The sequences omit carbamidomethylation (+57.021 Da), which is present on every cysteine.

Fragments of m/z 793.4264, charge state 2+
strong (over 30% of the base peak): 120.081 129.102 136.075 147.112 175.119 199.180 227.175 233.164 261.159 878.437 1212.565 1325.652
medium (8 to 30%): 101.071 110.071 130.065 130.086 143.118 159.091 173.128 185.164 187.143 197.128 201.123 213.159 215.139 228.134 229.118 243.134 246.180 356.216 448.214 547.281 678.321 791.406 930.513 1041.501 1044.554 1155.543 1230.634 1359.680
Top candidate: IIEWNDN(+0.98)VELIVK [90%]
Formula: C73H116N16O23 | Precursor mass error: -1.1 ppm | Explained intensity: 33% | Bonds covered: 6 of 12 | Measured neutral mass: 1584.838 Da
Peak identities: 199.180 a2, 129.102 y1-H2O, 227.175 b2, 147.112 y1, 1044.554 y9, 1359.680 y11, 1230.634 y10, 130.086 y1-NH3, 159.091 imm(W), 356.216 b3, 246.180 y2, 930.513 y8

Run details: Conditions of this sample: organism: microbial mat metagenome (Epsilon- and Gammaproteobacteria); material: filamentous microbial biofilm; setting: shallow-water marine gas vent, about 3 m depth; extract: total protein, Laemmli buffer and urea, in-gel trypsin digest; method: label-free nanoLC-MS/MS, C18, Q Exactive HF, data-dependent acquisition. Enzyme used for proteolysis: trypsin.